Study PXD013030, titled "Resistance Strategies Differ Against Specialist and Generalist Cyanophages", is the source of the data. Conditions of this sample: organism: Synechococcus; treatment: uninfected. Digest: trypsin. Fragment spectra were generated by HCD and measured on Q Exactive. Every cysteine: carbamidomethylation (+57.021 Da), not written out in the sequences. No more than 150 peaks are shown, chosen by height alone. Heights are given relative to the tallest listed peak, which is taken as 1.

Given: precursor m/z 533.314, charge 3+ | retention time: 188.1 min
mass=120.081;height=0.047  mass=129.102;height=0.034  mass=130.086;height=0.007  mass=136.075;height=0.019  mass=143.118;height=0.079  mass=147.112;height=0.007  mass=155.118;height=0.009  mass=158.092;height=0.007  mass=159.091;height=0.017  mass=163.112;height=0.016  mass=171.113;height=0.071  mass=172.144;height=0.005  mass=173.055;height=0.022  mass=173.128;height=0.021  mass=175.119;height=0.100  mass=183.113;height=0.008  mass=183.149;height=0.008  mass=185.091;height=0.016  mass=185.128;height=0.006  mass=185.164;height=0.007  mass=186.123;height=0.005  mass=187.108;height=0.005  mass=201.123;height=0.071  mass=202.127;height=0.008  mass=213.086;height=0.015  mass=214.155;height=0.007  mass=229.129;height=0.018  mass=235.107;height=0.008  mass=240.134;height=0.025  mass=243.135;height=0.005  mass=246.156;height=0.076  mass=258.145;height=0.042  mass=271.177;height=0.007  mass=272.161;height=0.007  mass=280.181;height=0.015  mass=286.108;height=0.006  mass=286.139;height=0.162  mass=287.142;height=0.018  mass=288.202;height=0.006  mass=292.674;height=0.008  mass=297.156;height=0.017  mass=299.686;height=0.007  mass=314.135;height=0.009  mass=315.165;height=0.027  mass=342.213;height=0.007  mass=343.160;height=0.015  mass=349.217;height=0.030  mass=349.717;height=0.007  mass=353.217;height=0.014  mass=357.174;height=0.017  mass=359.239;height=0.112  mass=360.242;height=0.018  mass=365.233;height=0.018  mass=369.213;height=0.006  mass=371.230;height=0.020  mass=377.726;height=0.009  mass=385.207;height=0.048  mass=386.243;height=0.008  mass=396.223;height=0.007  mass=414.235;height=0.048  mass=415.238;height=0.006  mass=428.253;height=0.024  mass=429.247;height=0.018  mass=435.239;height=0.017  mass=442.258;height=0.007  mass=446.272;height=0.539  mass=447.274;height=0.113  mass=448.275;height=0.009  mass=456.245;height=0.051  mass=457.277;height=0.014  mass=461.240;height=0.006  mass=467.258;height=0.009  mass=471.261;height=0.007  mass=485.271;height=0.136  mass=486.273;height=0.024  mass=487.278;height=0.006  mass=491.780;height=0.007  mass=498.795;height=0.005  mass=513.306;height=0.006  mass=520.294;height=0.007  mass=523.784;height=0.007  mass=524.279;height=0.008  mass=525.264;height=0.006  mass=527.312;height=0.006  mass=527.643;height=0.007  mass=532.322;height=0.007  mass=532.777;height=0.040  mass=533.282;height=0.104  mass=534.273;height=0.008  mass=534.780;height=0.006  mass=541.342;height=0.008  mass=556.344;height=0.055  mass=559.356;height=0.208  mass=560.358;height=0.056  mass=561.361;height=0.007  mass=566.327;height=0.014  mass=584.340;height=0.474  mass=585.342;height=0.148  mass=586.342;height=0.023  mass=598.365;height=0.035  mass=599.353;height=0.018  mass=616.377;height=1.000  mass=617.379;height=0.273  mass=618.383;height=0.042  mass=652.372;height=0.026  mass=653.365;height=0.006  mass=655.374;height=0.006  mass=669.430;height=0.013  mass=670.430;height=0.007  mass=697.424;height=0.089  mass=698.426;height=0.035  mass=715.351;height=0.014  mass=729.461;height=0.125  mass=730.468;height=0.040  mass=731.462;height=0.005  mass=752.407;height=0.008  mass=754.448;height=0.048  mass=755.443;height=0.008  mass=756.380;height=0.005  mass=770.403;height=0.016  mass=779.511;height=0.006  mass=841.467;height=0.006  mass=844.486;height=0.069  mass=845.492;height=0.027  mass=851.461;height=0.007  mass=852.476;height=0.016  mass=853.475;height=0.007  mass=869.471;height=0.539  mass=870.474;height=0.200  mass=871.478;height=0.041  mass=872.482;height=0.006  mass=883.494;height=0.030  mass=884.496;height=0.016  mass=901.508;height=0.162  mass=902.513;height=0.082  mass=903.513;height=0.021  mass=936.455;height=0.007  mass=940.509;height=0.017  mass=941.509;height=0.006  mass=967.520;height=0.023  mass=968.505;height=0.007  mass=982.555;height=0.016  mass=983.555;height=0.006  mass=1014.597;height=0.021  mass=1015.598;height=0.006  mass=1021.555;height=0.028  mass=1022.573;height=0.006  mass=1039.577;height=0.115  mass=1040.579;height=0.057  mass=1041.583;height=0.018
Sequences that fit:
  KADVAVLGDLGLSLAR, 0.99
PTMs: none; Chemical formula: C70H124N20O22; Share of listed intensity explained: 89%; Backbone bonds with an ion: 13 of 15; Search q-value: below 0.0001; Observed mass: 1596.920 Da
Assignments: 143.118 = int. VA-CO, 158.092 = y1-NH3+, 171.113 = int. VA, 172.144 = a2+, 173.055 = int. GD, 173.128 = int. LS-CO, 175.119 = y1+, 183.113 = b2-NH3+, 185.128 = int. LA, 201.123 = int. LS, 202.127 = int. LS isotope, 229.129 = y2-NH3+, 240.134 = int. GLS-H2O, 246.156 = y2+, 258.145 = int. GLS, 271.177 = y5-H2O++, 272.161 = int. SLA, 280.181 = y5++, 286.139 = int. ADV, 287.142 = int. ADV isotope, 292.674 = b6++, 297.156 = b3-H2O+, 299.686 = y6-H2O++, 315.165 = b3+, 342.213 = y3-NH3+, 343.160 = int. GDLG, 349.217 = b7++, 349.717 = b7++ isotope, 357.174 = int. ADVA, 359.239 = y3+, 360.242 = y3+ isotope, 365.233 = y7++, 369.213 = b8-NH3++, 371.230 = int. LGLS, 377.726 = b8++, 385.207 = int. DVAV, 396.223 = b4-H2O+, 414.235 = b4+, 415.238 = b4+ isotope, 429.247 = y4-NH3+, 435.239 = b9++, 446.272 = y4+, 447.274 = y4+ isotope, 448.275 = y4+ 2nd isotope, 457.277 = a5+, 467.258 = b5-H2O+, 485.271 = b5+, 486.273 = b5+ isotope, 487.278 = b5+ 2nd isotope, 491.780 = b10++, 498.795 = y10-H2O++, 520.294 = b11++, 527.312 = parent-H2O+++, 527.643 = parent-NH3+++, 541.342 = y5-H2O+, 556.344 = a6+, 559.356 = y5+, 560.358 = y5+ isotope, 561.361 = y5+ 2nd isotope, 566.327 = b6-H2O+, 584.340 = b6+, 585.342 = b6+ isotope, 586.342 = b6+ 2nd isotope, 598.365 = y6-H2O+, 599.353 = y6-NH3+, 616.377 = y6+, 617.379 = y6+ isotope, 618.383 = y6+ 2nd isotope, 669.430 = a7+, 670.430 = a7+ isotope, 697.424 = b7+, 698.426 = b7+ isotope, 729.461 = y7+, 730.468 = y7+ isotope, 754.448 = b8+, 844.486 = y8+, 845.492 = y8+ isotope, 851.461 = b9-H2O+, 869.471 = b9+, 870.474 = b9+ isotope, 871.478 = b9+ 2nd isotope, 872.482 = b9+ 3rd isotope, 883.494 = y9-H2O+, 884.496 = y9-H2O+ isotope, 901.508 = y9+, 902.513 = y9+ isotope, 903.513 = y9+ 2nd isotope, 982.555 = b10+, 983.555 = b10+ isotope, 1014.597 = y10+, 1015.598 = y10+ isotope, 1039.577 = b11+, 1040.579 = b11+ isotope, 1041.583 = b11+ 2nd isotope